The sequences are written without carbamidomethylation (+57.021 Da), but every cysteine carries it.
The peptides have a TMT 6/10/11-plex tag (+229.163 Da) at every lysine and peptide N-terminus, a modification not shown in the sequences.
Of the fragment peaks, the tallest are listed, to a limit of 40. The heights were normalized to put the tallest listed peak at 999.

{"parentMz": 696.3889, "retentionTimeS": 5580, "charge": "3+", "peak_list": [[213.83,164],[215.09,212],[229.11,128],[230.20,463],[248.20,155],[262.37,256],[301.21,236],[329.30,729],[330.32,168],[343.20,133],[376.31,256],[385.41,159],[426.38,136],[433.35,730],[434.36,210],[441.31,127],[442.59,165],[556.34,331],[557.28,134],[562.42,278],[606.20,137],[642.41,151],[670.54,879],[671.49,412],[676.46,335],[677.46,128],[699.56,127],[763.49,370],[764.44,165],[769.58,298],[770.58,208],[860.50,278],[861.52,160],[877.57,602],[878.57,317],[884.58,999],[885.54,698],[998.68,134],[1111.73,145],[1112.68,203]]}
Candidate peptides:
1. VPPFVDLNVNSNEGK, 99%
Chemical formula: C88[13C]8H153N21[15N]2O28; Monoisotopic mass: 2086.1464 Da; Error: -0.8 ppm; Intensity explained: 77%; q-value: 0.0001; Protein: ATP-dependent RNA helicase DDX18 (DDX18, Q9NVP1); Species: Homo sapiens; Precursor neutral mass: 2086.145 Da; Order not fixed by the main ion series: L7-N8
Peak assignments:
b2++: 213.83
b3++: 262.37
b1: 329.30
y1: 376.31
b5++: 385.41
b2: 426.38
y2: 433.35
y2 isotope: 434.36
b8++: 556.34
y3: 562.42
b9++: 606.20
b4: 670.54
b4 isotope: 671.49
y4: 676.46
y4 isotope: 677.46
y5: 763.49
y5 isotope: 764.44
b5: 769.58
y6-NH3: 860.50
y6-NH3 isotope: 861.52
y6: 877.57
y6 isotope: 878.57
b6: 884.58
b6 isotope: 885.54
b8: 1111.73

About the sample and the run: Sample origin: Homo sapiens. Peptides were produced with trypsin as the protease. Instrument = Orbitrap Fusion; fragmentation = HCD. The fragment scans are low resolution (about ±0.5 m/z).